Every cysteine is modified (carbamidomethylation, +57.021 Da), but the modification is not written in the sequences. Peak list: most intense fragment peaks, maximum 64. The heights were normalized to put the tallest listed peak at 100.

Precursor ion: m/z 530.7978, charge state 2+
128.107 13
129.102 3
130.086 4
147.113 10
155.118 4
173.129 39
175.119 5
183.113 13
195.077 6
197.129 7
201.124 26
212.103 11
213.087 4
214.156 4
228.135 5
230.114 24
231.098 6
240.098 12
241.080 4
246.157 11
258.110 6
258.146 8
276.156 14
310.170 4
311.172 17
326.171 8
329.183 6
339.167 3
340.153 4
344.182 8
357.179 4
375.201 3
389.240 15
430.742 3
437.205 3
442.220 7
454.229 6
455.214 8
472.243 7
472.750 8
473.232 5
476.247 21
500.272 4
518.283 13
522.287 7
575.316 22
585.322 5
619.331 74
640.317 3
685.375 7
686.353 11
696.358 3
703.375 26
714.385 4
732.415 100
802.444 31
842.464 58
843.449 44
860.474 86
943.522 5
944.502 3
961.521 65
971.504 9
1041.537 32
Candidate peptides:
  VTQITEIEK | 99%
Theoretical neutral mass: 1059.5812 Da
Matched intensity: 70%
Backbone bonds with an ion: 8 of 8
Organism: Trichoplusia ni
Precursor neutral mass: 1059.581 Da
Fragment ions: 129.102 = y1-H2O | 130.086 = y1-NH3 | 147.113 = y1 | 173.129 = a2 | 183.113 = b2-H2O | 201.124 = b2 | 212.103 = internal-TQ-H2O | 213.087 = internal-TE-H2O | 230.114 = internal-TQ | 231.098 = internal-TE | 258.146 = y2-H2O | 276.156 = y2 | 310.170 = y5^2+ | 311.172 = b3-H2O | 326.171 = internal-ITE-H2O | 329.183 = b3 | 344.182 = internal-ITE | 389.240 = y3 | 430.742 = y7^2+ | 472.243 = internal-QITE | 472.750 = y8-NH3^2+ | 500.272 = y4-H2O | 518.283 = y4 | 522.287 = precursor-NH3^2+ | 619.331 = y5 | 732.415 = y6 | 842.464 = y7-H2O | 843.449 = y7-NH3 | 860.474 = y7 | 944.502 = y8-NH3 | 961.521 = y8

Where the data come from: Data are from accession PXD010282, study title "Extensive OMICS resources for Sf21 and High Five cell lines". The study covers Spodoptera frugiperda and Trichoplusia ni. Digest: trypsin. Fragment m/z values are singly charged equivalents where a charge could be assigned, and as recorded otherwise.